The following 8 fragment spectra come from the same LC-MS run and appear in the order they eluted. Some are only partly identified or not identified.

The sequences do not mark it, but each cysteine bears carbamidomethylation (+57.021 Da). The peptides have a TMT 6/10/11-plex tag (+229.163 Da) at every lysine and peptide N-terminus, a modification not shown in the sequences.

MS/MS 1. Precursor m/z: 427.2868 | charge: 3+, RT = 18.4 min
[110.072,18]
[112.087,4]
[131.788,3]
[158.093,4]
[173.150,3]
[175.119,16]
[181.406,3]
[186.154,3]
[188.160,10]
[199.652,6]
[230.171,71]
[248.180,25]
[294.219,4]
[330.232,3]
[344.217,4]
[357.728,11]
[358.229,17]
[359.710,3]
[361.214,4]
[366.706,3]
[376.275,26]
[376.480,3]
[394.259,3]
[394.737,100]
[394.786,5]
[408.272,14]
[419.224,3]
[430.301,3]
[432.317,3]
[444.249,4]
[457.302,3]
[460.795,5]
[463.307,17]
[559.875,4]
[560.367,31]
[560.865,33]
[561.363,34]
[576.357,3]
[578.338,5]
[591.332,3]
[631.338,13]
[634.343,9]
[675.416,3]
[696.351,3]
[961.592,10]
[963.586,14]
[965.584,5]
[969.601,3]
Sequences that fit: no reliable match
Measured neutral mass: 1278.839 Da

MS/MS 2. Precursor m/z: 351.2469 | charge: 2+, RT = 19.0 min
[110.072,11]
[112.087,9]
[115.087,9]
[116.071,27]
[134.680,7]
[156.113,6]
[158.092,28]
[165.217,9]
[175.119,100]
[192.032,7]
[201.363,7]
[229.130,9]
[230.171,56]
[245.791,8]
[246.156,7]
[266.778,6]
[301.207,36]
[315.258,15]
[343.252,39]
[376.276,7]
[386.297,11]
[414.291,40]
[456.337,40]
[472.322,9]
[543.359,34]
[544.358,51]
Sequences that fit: none found
Measured neutral mass: 700.479 Da

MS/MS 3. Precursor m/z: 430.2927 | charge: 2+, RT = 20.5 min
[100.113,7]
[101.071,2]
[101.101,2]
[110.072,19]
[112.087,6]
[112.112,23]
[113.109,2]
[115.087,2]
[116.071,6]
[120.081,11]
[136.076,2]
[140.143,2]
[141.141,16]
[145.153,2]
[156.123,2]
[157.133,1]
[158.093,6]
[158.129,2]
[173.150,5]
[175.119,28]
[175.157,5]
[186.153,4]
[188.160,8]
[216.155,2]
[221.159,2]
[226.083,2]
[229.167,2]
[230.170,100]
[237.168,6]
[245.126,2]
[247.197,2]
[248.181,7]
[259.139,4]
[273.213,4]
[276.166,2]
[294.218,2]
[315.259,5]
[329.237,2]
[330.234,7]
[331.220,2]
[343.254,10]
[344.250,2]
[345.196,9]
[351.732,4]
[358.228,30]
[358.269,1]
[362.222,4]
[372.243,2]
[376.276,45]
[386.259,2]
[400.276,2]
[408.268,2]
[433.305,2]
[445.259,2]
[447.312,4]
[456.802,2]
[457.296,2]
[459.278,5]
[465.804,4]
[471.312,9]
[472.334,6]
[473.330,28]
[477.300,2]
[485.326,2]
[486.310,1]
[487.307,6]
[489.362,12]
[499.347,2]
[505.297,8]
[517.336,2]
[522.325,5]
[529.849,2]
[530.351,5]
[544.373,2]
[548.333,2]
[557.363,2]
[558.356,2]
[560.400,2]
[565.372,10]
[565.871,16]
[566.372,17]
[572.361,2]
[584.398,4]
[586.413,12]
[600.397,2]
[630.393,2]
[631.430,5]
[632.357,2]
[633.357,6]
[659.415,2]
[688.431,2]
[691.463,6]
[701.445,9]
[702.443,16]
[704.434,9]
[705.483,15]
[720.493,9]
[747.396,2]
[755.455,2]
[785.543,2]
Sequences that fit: unidentified
Measured neutral mass: 858.571 Da

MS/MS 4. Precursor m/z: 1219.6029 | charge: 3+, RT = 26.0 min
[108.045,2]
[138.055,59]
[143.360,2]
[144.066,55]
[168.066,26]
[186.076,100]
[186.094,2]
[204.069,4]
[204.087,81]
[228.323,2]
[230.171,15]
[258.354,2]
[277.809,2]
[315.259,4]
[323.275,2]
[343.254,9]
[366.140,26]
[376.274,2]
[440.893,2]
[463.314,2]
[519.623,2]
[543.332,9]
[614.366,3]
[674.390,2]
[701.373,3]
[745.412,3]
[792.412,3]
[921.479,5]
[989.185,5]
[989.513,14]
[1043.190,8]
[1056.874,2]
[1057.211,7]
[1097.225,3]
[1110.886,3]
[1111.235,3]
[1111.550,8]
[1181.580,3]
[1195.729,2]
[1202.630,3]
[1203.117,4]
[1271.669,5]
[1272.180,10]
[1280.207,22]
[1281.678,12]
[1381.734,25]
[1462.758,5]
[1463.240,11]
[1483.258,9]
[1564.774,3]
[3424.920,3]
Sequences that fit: none found
Measured neutral mass: 3655.787 Da

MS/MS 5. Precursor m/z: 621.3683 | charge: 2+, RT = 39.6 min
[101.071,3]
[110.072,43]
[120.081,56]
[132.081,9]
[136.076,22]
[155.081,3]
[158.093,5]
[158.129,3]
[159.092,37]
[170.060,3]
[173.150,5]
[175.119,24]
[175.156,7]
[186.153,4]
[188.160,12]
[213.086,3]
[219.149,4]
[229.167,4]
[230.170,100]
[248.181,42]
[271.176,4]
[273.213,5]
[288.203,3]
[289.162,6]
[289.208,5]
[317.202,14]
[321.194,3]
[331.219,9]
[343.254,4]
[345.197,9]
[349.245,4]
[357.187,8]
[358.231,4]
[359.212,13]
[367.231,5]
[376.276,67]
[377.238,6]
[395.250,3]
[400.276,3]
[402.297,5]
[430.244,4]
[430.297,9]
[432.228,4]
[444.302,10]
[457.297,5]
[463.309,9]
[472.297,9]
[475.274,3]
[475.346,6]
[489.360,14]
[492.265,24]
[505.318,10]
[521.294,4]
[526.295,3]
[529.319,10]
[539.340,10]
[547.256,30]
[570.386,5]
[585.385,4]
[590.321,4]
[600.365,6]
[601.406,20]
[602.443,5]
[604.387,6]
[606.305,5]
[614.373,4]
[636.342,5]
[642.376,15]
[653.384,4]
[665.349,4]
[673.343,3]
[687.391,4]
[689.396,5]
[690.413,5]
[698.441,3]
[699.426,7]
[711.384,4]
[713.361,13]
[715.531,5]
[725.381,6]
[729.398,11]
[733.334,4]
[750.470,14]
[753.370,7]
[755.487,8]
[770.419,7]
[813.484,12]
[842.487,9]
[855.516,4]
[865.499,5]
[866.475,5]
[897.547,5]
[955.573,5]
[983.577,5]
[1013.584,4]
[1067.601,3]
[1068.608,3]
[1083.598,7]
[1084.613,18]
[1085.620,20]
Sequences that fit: no reliable match
Measured neutral mass: 1240.722 Da

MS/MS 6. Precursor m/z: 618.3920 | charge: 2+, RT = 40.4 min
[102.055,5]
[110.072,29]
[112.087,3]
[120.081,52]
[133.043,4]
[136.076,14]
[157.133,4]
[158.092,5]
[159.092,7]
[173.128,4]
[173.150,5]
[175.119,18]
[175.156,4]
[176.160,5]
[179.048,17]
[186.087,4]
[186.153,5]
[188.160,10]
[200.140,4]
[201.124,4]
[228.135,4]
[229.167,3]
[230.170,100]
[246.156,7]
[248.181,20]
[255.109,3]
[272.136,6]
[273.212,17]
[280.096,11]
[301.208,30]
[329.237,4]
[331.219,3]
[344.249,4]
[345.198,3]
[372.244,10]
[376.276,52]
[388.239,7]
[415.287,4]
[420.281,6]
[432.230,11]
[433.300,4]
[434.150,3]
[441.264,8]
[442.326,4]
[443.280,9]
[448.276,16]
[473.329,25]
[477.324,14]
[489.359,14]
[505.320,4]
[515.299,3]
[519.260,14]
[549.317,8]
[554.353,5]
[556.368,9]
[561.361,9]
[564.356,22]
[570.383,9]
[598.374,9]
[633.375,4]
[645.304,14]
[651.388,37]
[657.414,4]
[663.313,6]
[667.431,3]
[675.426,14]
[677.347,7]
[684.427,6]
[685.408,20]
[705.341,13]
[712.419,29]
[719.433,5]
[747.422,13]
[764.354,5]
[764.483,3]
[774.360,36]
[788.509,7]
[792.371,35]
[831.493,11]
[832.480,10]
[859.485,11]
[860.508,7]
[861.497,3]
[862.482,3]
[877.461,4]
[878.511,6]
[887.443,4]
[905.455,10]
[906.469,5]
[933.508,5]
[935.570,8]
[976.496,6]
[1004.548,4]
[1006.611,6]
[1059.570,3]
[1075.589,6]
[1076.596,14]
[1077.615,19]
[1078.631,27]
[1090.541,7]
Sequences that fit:
1) AFLGELK (unlikely, 30%)
Measured neutral mass: 1234.769 Da
Annotated peaks: 102.055 imm. E, 120.081 imm. F, 230.170 tag ion, 273.212 a1, 301.208 b1, 376.276 y1, 420.281 a2, 448.276 b2, 489.359 y2, 561.361 b3, 657.414 y4-H2O, 675.426 y4, 719.433 a5, 747.422 b5, 788.509 y5, 860.508 b6, 935.570 y6
Another precursor seems to contribute: SDSWSLANLSSTK (3+, m/z 618.67): 432.230 b2, 477.324 y2, 519.260 b3, 564.356 y3, 651.388 y4, 705.341 b4, 792.371 b5, 878.511 y6, 905.455 b6, 976.496 b7, 1090.541 b8

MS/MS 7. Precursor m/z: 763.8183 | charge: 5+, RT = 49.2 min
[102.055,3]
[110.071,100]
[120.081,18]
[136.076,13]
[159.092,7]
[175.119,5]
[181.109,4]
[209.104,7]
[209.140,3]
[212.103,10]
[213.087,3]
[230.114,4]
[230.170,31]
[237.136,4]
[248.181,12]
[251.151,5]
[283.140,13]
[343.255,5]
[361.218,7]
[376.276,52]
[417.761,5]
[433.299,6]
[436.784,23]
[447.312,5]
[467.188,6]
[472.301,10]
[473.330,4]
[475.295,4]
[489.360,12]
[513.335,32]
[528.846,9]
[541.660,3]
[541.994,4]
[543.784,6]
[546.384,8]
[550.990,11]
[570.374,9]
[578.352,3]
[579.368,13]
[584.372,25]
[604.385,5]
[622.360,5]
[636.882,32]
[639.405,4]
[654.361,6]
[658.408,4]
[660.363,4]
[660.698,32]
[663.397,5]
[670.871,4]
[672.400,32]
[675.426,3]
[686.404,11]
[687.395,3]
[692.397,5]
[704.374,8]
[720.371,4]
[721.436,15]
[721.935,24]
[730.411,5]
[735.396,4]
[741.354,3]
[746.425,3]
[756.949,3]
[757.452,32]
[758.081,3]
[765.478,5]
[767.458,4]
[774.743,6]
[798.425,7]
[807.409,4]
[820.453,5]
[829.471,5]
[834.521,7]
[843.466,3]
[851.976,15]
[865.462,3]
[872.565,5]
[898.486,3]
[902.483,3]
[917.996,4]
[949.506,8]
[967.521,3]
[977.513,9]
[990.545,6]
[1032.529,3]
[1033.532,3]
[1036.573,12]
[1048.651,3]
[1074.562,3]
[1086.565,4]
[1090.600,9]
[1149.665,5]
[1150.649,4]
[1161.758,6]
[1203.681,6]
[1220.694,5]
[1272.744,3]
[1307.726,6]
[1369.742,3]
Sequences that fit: unidentified
Measured neutral mass: 3814.055 Da

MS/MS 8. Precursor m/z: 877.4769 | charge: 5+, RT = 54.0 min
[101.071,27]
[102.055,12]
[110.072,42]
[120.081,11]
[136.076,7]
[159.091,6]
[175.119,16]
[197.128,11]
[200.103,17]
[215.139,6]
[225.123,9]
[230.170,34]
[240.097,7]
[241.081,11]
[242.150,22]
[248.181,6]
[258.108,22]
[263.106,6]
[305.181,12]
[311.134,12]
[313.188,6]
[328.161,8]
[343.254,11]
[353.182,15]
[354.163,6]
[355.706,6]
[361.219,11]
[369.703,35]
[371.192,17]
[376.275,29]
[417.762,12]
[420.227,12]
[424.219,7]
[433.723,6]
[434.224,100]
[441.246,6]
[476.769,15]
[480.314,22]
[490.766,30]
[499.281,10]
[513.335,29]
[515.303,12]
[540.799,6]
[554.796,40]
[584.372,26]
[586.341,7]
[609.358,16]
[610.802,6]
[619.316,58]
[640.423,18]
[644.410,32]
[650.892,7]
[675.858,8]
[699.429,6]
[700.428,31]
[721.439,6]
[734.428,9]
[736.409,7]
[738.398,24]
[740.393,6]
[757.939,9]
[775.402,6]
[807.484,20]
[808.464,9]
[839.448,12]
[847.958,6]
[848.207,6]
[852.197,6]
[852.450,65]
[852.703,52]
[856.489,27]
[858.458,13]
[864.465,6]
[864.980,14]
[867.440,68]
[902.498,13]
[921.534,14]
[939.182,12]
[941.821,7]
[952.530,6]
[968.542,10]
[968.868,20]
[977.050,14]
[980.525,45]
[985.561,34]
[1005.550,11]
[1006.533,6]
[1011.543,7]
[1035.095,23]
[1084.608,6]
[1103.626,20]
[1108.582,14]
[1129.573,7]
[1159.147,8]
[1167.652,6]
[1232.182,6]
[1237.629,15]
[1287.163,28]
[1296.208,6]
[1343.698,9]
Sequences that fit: no reliable match
Measured neutral mass: 4382.348 Da

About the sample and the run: The biological material was derived from Homo sapiens. The sample: run type: fraction series; material: synovial tissue; mixed groups: rheumatoid arthritis pools and osteoarthritis pools; extract: high pH reversed-phase peptide fraction. The proteins were cleaved with trypsin. The peptide ions were fragmented by HCD; the mass spectrometer was Q Exactive.